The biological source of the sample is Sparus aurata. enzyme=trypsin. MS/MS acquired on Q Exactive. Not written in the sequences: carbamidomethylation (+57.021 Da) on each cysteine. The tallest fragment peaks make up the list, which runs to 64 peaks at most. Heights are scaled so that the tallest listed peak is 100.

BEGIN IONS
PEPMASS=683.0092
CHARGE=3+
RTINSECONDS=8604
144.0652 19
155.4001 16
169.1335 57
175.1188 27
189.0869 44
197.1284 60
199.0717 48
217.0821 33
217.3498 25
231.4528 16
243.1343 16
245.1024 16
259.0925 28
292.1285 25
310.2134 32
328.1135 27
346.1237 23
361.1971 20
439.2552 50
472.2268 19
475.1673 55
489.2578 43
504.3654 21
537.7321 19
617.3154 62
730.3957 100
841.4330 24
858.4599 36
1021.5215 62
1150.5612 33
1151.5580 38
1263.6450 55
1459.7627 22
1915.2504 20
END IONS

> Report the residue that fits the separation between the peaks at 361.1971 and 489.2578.
The two peaks differ by 128.0607; this matches glutamine (Q), residue mass 128.0586.

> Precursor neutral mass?
The expression (m/z − 1.00728) × 3 evaluates to 2046.006 Da.

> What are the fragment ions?
175.1188: y1 +R; 361.1971: y2 +W; 489.2578: y3 +Q; 617.3154: y4 +Q; 730.3957: y5 +L; 858.4599: y6 +Q; 1021.5215: y7 +Y; 1150.5612: y8 +E; 1263.6450: y9 +L; 1459.7627: y11 +PV; 217.0821: b2 +DT; 346.1237: b3 +E; 475.1673: b4 +E; 472.2268: y3-NH3; 841.4330: y6-NH3; 199.0717: b2-H2O; 328.1135: b3-H2O; 189.0869: a2; 169.1335: int PV-CO; 197.1284: int PV; 243.1343: int EI; 259.0925: int EE; 292.1285: int YQ; 310.2134: int IPV; 439.2552: int EIPV; 1151.5580: y8 iso1

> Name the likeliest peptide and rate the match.
1. DTEEIPVLEYQLQQWR, confident, 99%

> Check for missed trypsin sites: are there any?
Zero missed sites.

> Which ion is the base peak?
At m/z 730.3957: y5, corresponding to the last 5 residues (LQQWR), charge 1+.

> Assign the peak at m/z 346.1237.
m/z 346.1237 is labelled b3, which refers to the first 3 residues (DTE), charge 1+.

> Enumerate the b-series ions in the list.
b2, b3 and b4.